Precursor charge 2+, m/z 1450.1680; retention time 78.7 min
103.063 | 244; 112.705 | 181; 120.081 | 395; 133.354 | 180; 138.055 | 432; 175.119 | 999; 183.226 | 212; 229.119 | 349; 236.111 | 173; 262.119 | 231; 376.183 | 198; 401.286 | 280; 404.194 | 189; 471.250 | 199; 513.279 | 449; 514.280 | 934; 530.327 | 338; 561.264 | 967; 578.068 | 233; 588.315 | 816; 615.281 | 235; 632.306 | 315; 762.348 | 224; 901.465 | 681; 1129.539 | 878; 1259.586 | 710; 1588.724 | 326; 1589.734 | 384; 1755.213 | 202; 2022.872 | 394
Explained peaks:
ion	m/z
y1	175.119
b5	561.264
y10	1259.586
y7	901.465
Imm-F	120.081
y13 isotope	1589.734
b2	229.119
y4	530.327
y13	1588.724
b6	632.306
y3	401.286
b6-NH3	615.281
internal FN	262.119
b7-NH3	762.348
b3	376.183
internal FNAA	404.194
First choice: DLFNAAFVSC(+57.02)WSELNEDQQDELIR [90%]
Chemical formula: C126H187N33O44S
Calculated monoisotopic mass: 2898.3130 Da
Precursor error: +2.9 ppm
Bonds covered: 10 of 23
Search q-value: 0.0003
Taxon: Homo sapiens

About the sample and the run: Material from Homo sapiens was analysed. Sample conditions: run type: fraction series; material: kidney cortex biopsy, pooled; fraction: gel slice 04. The proteins had been digested by trypsin. The spectra were recorded on Q Exactive HF.